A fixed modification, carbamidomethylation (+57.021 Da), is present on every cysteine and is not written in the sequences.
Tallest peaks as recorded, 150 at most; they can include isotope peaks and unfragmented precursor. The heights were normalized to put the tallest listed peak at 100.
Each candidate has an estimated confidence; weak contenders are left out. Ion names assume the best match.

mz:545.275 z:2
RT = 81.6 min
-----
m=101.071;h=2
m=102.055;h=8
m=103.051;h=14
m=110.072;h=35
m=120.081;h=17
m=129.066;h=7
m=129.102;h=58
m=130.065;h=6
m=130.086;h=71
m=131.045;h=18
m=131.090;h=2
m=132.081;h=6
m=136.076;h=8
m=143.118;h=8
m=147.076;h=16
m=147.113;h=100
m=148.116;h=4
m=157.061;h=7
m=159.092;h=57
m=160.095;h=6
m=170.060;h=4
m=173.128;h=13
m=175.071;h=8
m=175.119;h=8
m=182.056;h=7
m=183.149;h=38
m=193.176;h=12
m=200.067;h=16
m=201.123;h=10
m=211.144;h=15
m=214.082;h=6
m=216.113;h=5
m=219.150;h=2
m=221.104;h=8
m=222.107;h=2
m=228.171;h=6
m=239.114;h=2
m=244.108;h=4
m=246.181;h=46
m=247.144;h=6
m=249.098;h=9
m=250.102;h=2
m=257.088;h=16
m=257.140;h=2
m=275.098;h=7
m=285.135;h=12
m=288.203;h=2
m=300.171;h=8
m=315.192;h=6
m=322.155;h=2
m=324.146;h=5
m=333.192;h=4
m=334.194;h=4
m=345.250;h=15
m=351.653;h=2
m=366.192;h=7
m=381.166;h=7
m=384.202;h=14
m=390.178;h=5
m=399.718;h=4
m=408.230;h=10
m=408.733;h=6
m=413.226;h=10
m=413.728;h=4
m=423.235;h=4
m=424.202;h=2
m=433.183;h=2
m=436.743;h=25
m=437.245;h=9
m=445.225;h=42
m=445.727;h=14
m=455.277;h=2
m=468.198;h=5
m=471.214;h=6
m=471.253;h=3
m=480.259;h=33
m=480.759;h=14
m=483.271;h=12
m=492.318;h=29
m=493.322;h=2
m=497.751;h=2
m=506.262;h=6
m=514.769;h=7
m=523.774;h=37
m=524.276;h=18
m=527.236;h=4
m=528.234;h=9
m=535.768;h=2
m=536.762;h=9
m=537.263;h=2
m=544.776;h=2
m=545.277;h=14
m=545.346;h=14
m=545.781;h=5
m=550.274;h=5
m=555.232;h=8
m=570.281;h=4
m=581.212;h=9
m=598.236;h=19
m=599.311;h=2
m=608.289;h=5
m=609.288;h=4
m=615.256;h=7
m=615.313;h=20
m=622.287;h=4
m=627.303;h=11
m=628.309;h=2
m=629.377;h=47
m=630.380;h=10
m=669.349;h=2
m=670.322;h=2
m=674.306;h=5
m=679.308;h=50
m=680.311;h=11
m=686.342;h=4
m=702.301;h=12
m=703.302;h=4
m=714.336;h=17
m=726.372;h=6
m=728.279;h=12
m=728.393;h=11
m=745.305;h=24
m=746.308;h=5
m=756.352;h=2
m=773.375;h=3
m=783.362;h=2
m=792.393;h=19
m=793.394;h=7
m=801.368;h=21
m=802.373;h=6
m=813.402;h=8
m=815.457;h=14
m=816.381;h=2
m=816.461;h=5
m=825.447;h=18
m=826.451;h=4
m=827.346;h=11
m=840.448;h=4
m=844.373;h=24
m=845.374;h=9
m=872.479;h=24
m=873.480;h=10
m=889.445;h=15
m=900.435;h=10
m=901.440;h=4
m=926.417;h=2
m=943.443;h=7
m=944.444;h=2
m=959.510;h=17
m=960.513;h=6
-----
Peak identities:
147.113: y1
246.181: y2
345.250: y3
492.318: y4
629.377: y5
315.192: y5++
815.457: y6
408.230: y6++
872.479: y7
436.743: y7++
959.510: y8
480.259: y8++
131.045: b1
275.098: b3
598.236: b5
745.305: b6
844.373: b7
943.443: b8
129.102: y1-H2O
130.086: y1-NH3
228.171: y2-H2O
399.718: y6-NH3++
471.253: y8-H2O++
200.067: b2-H2O
257.088: b3-H2O
103.051: a1
816.381: a7
536.762: prec-NH3++
545.277: prec++
216.113: int GW-CO
219.150: int FV-CO
244.108: int GW
247.144: int FV
257.140: int HF-CO
285.135: int HF
324.146: int WH
381.166: int GWH
384.202: int HFV
468.198: int SGWH
471.214: int WHF
483.271: int HFVV
528.234: int GWHF
570.281: int WHFV
110.072: H immonium
120.081: F immonium
159.092: W immonium
131.090: y1-NH3 13C
148.116: y1 13C
160.095: W immonium 13C
408.733: y6++ 13C
437.245: y7++ 13C
480.759: y8++ 13C
493.322: y4 13C
537.263: prec-NH3++ 13C
545.781: prec++ 13C
630.380: y5 13C
746.308: b6 13C
816.461: y6 13C
845.374: b7 13C
873.480: y7 13C
944.444: b8 13C
960.513: y8 13C
Interpretation: [Carbamyl]-SSGWHFVVK (prob. 99%)
PTMs: carbamylation on the N-terminus; Molecular formula: C51H72N14O13; Explained intensity: 56%; Source protein: Complement component C7 (C7, P10643); Species: Homo sapiens; Residues the ladder does not order: none

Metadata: Biological source: Homo sapiens. Proteolytic enzyme: trypsin. Dissociation method: HCD.